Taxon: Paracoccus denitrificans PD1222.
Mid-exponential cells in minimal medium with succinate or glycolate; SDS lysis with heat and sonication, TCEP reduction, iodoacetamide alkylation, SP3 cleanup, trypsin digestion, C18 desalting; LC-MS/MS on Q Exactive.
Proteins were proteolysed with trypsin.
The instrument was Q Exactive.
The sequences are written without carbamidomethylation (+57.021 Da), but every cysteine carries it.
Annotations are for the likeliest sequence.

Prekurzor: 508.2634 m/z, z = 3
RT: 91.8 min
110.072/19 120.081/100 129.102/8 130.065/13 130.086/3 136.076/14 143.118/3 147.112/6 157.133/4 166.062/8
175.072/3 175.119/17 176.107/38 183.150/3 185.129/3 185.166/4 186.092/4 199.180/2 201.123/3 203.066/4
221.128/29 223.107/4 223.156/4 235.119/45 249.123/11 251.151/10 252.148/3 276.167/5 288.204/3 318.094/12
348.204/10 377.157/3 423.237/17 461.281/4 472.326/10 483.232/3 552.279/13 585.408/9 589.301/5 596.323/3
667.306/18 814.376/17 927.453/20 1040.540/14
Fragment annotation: [(175.119, "y1"), (276.167, "y2"), (423.237, "y3"), (552.279, "y4"), (667.306, "y5"), (814.376, "y6"), (927.453, "y7"), (1040.540, "y8"), (589.301, "y9²⁺"), (249.123, "b2"), (483.232, "b4"), (596.323, "b5"), (221.128, "a2"), (223.156, "internal HL-CO"), (235.119, "internal PH"), (251.151, "internal HL"), (348.204, "internal PHL"), (110.072, "immonium H"), (120.081, "immonium F")]
Peptide call: FTPHLIFDEFTR
Posterior probability: 99%
Modifications: none | Chemical formula: C73H103N17O19 | Calculated monoisotopic mass: 1521.7616 Da | Bond coverage: 10 of 11 | From protein: DUF2062 domain-containing protein (Pden_1399, A1B1V6) | Position in protein: 115-126 | Organism: Paracoccus denitrificans | Measured neutral mass: 1521.768 Da